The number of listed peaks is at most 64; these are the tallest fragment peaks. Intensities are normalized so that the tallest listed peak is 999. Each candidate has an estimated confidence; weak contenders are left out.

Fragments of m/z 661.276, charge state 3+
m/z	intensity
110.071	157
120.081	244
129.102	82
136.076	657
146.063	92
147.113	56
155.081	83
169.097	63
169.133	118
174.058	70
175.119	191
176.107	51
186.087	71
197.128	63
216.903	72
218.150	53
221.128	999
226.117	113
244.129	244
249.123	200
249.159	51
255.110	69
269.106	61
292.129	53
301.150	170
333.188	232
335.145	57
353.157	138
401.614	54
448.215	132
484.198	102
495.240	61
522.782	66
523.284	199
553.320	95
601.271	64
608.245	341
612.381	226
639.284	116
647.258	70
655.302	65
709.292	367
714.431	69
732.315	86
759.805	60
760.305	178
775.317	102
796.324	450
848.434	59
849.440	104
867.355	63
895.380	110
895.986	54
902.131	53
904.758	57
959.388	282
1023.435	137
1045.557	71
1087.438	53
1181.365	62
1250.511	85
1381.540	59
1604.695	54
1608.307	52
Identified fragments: 175.119 = y1 +R | 333.188 = y3 +SA | 448.215 = y4 +D | 608.245 = y5 +C(cam) | 709.292 = y6 +T | 796.324 = y7 +S | 959.388 = y8 +Y | 1087.438 = y9 +Q | 1250.511 = y10 +Y | 1381.540 = y11 +M | 759.805 = y12^2 +H | 867.355 = y14^2 +SQ | 249.123 = b2 +TF | 601.271 = b5 +SQH | 732.315 = b6 +M | 895.380 = b7 +Y | 1023.435 = b8 +Q | 221.128 = a2 | 269.106 = internal HM | 292.129 = internal YQ | 335.145 = internal SQH-H2O | 353.157 = internal SQH | 484.198 = internal SQHM | 110.071 = H immonium | 120.081 = F immonium | 136.076 = Y immonium
Match: TFSQHMYQYSTC(cam)DSAR
Match probability: 0.99
Also possible: none in contention
Bond coverage: 12 of 15

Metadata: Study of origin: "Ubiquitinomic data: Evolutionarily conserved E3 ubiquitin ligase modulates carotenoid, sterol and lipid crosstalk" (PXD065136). Species sampled: Phaffia rhodozyma. The sample: strain: CBS 6938; material: cells; time: 12 h culture; extract: K-ε-GG ubiquitin remnant peptide enrichment. Proteolysis: trypsin. How were the spectra acquired? On Q Exactive HF-X, using HCD.